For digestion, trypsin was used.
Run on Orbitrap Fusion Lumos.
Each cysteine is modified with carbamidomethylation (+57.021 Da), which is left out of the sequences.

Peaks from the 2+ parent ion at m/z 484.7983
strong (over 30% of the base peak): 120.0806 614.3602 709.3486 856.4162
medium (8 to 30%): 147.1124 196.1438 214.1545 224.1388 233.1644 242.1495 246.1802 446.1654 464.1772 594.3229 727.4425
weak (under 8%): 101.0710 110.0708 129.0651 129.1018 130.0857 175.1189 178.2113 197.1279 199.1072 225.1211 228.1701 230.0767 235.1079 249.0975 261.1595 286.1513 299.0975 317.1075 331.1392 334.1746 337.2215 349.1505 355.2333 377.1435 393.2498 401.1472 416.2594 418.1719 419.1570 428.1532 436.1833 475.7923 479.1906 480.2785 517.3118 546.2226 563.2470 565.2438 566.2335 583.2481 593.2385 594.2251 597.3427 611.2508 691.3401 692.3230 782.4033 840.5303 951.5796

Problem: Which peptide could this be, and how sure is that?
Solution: {"QLIPTLQR": "confident"}

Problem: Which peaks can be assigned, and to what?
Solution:
614.36  y5
727.44  y6
214.15  a2
224.14  b2-H2O
242.15  b2
517.31  y4
175.12  y1
355.23  b3
337.22  b3-H2O
475.79  precursor-H2O^2+
416.26  y3
286.15  y2-NH3
225.12  b2-NH3
840.53  y7
101.07  a1

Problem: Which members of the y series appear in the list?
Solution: y1, y3, y4, y5, y6 and y7.

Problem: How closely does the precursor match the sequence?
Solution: The mass error is +0.6 ppm, as the calculated m/z is 484.7980.